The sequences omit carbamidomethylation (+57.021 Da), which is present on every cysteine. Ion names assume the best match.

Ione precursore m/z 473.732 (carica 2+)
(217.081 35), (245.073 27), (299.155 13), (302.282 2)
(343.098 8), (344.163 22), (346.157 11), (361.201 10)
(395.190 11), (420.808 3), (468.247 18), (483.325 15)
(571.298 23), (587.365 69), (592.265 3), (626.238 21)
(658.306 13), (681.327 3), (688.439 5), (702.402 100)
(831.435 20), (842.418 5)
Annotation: y2 +WR (361.201), y4 +LL (587.365), y5 +D (702.402), y6 +E (831.435), b2 +DE (245.073), a2 (217.081)
What it could be: {"DEDLLWR": "99%"}
Mods: none | Molecular formula: C42H63N11O14 | Monoisotopic mass: 945.4556 Da | Matched intensity: 60% | Cleavages seen: 4 of 6 | Measured neutral mass: 945.449 Da | Stretches of unproven order: W6-R7

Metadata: The sample was sourced from Schizosaccharomyces pombe 927. Experimental condition: material: mitochondria; extract: anti-cMyc immunoprecipitate. The peptides come from proteins digested with trypsin. Analysis was carried out on timsTOF Pro.